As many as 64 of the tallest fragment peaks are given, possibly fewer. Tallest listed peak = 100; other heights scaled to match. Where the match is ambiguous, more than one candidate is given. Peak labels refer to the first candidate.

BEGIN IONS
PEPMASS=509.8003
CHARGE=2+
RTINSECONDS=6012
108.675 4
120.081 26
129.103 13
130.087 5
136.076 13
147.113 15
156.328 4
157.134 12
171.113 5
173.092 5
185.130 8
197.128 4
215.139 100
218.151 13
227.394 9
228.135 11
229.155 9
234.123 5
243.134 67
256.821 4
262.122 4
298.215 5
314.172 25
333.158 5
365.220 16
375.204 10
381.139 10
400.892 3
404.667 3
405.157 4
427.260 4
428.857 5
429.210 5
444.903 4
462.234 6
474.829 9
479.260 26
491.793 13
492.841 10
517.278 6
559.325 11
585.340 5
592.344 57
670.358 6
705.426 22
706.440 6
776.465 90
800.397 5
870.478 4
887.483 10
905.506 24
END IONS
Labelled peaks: 120.081 = imm F, 129.103 = y1-18, 130.087 = y1-17, 147.113 = y1, 157.134 = int AI-28, 185.130 = int AI, 215.139 = a2, 218.151 = y2, 228.135 = int LN, 243.134 = b2, 298.215 = int AIL, 314.172 = b3, 333.158 = int NFA, 365.220 = y3, 375.204 = int LNF, 427.260 = b4, 462.234 = y4-17, 479.260 = y4, 592.344 = y5, 705.426 = y6, 776.465 = y7, 887.483 = y8-18, 905.506 = y8
Call: LEAILNFAK
Reliability: 99%
Competing matches: none in contention
PTMs: none | Formula: C48H79N11O13 | Theoretical neutral mass: 1017.5859 Da | Mass error: +0.2 ppm | Bonds covered: 8 of 8 | Protein match: Protein translocase subunit SecA (secA, Q04J70) | Location: 652-660 | Taxon: Streptococcus pneumoniae | Stretches of unproven order: none

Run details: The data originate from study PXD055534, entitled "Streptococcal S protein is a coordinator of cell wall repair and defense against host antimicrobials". The material is from Streptococcus pneumoniae D39. The study examines how the conserved streptococcal S protein (Ess) coordinates cell wall repair and modification in Streptococcus pneumoniae. Proteins interacting with the S protein were identified by GFP-Trap pull-down of a GFP-Ess fusion strain compared with a strain expressing GFP alone as a negative control, followed by LC-MS/MS. Experimental condition: strain: D39; material: cell lysate; medium: C+Y medium; time: exponential phase (OD600 0.2); extract: GFP-Trap pull-down. Proteins were digested with trypsin. MS instrument: Orbitrap Exploris 480.